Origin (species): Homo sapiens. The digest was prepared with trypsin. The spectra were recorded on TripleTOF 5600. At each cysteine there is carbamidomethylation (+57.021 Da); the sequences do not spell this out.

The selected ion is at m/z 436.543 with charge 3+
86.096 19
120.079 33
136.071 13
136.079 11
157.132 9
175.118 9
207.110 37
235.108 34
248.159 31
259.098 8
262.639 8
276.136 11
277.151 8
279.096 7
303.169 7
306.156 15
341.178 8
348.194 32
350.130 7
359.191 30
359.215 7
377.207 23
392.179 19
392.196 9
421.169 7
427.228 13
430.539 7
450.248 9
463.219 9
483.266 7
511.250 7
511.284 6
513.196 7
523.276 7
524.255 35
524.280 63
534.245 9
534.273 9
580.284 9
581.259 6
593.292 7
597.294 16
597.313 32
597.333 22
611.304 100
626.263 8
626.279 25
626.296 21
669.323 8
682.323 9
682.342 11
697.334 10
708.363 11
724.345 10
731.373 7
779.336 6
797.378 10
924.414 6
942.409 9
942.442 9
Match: YALYDASFETK (confidence 0.99)
Chemical formula: C61H86N12O20
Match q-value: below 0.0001
Protein match: Destrin (DSTN, P60981)
Measured neutral mass: 1306.607 Da
Order taken from the database: Y1-A2, T10-K11
Peak labels:
248.159,y2
377.207,y3
524.280,y4
262.639,y4++
611.304,y5
306.156,y5++
682.342,y6
797.378,y7
235.108,b2
348.194,b3
511.250,b4
626.279,b5
359.191,y3-H2O
593.292,y5-H2O
942.409,y8-H2O
207.110,a2
430.539,precursor-H2O+++
279.096,int(YD)
392.179,int(LYD)
463.219,int(ALYD)
86.096,imm L/I
120.079,imm F
136.079,imm Y